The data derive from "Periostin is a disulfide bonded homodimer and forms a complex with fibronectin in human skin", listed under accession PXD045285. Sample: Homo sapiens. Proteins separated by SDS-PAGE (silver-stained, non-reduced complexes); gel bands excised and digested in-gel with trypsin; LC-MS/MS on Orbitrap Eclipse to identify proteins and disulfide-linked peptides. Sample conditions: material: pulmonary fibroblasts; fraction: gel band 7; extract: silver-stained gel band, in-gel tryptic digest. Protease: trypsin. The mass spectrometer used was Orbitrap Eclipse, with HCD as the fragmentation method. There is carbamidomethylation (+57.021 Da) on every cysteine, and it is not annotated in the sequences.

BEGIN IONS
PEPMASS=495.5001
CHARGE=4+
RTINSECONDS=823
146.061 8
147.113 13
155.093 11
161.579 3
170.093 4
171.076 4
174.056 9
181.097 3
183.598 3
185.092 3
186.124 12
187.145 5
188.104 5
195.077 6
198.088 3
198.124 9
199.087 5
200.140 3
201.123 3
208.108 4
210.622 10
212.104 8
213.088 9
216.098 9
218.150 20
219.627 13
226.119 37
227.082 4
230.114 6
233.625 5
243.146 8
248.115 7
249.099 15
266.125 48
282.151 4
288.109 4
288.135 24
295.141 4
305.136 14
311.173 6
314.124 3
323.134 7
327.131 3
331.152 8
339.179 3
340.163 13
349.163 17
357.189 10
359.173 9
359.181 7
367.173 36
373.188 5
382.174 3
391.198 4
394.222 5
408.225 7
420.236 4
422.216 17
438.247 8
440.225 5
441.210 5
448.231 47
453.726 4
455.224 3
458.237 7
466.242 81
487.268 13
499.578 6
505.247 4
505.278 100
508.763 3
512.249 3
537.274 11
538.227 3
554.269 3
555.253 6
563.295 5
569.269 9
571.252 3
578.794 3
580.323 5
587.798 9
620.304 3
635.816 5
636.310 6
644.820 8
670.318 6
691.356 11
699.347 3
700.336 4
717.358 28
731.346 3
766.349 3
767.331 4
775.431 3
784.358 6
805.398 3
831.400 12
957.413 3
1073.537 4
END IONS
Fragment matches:
m/z 147.11: y1
m/z 218.15: y2
m/z 408.23: y3
m/z 505.28: y4
m/z 620.30: y5
m/z 717.36: y6
m/z 359.18: y6(2+)
m/z 831.40: y7
m/z 508.76: y9(2+)
m/z 1073.54: y10
m/z 537.27: y10(2+)
m/z 587.80: y11(2+)
m/z 644.82: y12(2+)
m/z 266.13: b2
m/z 367.17: b3
m/z 466.24: b4
m/z 233.63: b4(2+)
m/z 563.30: b5
m/z 282.15: b5(2+)
m/z 691.36: b6
m/z 805.40: b7
m/z 453.73: b8(2+)
m/z 200.14: y2-H2O
m/z 201.12: y2-NH3
m/z 391.20: y3-NH3
m/z 487.27: y4-H2O
m/z 699.35: y6-H2O
m/z 700.34: y6-NH3
m/z 578.79: y11-H2O(2+)
m/z 635.82: y12-H2O(2+)
m/z 636.31: y12-NH3(2+)
m/z 248.12: b2-H2O
m/z 249.10: b2-NH3
m/z 349.16: b3-H2O
m/z 448.23: b4-H2O
m/z 339.18: a3
m/z 438.25: a4
m/z 185.09: internal-PD-CO
m/z 186.12: internal-GK
m/z 188.10: internal-NT-CO
m/z 198.09: internal-NT-H2O
m/z 198.12: internal-PQ-CO
m/z 212.10: internal-NP
m/z 213.09: internal-PD
m/z 216.10: internal-NT
m/z 226.12: internal-PQ
m/z 230.11: internal-QT
m/z 243.15: internal-KN
m/z 288.14: internal-PW(kyn)
m/z 327.13: internal-NPD
m/z 340.16: internal-PQN
m/z 357.19: internal-GGKN
m/z 359.17: internal-PW(kyn)A
m/z 441.21: internal-PQNT
m/z 455.22: internal-KNPD
m/z 555.25: internal-PQNTGG
m/z 571.25: internal-PDPW(kyn)A
Candidate: HQTVPQNTGGKNPDPW(kyn)AK - high, 90%
Mods: oxidation to kynurenine on W16
Chemical formula: C85H131N27O28
Precursor mass error: +2.8 ppm
Matched intensity: 75%
Species: Homo sapiens
Order not fixed by the main ion series: H1-Q2, G10-K11